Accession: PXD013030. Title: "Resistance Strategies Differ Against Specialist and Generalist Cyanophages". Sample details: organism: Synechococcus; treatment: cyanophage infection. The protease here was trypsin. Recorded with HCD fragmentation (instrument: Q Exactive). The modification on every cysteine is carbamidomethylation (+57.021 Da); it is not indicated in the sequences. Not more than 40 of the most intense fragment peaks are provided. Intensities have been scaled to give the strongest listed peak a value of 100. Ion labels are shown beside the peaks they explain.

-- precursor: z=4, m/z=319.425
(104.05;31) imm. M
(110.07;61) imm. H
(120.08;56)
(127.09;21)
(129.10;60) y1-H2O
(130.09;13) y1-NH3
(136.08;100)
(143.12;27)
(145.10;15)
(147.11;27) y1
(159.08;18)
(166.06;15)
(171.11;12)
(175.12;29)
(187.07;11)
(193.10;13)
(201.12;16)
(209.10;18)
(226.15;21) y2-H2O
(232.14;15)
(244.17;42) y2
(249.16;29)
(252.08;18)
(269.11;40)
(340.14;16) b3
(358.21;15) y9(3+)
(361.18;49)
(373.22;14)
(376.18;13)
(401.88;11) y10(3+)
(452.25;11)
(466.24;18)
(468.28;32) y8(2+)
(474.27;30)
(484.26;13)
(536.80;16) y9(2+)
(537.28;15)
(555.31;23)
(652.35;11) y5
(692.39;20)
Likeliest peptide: AMHAVIDRHPK (high, 99%)
Intensity explained: 35%; Bond coverage: 6 of 10; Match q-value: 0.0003